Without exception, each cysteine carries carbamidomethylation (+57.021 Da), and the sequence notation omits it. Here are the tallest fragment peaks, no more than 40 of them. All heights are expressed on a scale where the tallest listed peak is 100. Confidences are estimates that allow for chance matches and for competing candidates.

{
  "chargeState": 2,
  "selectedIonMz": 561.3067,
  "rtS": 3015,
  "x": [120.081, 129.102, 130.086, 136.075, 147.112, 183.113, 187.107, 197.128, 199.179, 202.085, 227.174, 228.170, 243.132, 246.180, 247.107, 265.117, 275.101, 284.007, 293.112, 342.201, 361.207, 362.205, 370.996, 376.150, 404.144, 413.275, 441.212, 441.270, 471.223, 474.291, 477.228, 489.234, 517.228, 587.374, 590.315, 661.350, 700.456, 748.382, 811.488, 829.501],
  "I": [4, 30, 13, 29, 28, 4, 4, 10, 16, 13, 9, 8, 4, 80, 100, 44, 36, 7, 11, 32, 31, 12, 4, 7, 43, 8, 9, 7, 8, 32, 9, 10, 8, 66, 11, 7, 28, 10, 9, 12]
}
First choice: EYQ[Deamidated]ILLDVK
ID confidence: near certain, 99%
Modifications: deamidation on Q3; Theoretical neutral mass: 1120.6016 Da; Precursor error: -2.4 ppm; Intensity explained: 71%; Protein match: Keratin, type I cytoskeletal 16 (KRT16, P08779); Position in protein: 399-407; Species: Homo sapiens; Precursor neutral mass: 1120.599 Da
Marked peaks:
m/z 147.11: y_1
m/z 246.18: y_2
m/z 361.21: y_3
m/z 474.29: y_4
m/z 587.37: y_5
m/z 700.46: y_6
m/z 829.50: y_7
m/z 293.11: b_2
m/z 129.10: y_1-H2O
m/z 130.09: y_1-NH3
m/z 228.17: y_2-H2O
m/z 811.49: y_7-H2O
m/z 275.10: b_2-H2O
m/z 404.14: b_3-H2O
m/z 517.23: b_4-H2O
m/z 265.12: a_2
m/z 199.18: int IL-CO
m/z 227.17: int IL
m/z 243.13: int Q[Deamidated]I
m/z 342.20: int LLD
m/z 441.27: int LLDV
m/z 136.08: immonium Y

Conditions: The material is from Homo sapiens. Peptide fragmentation: HCD.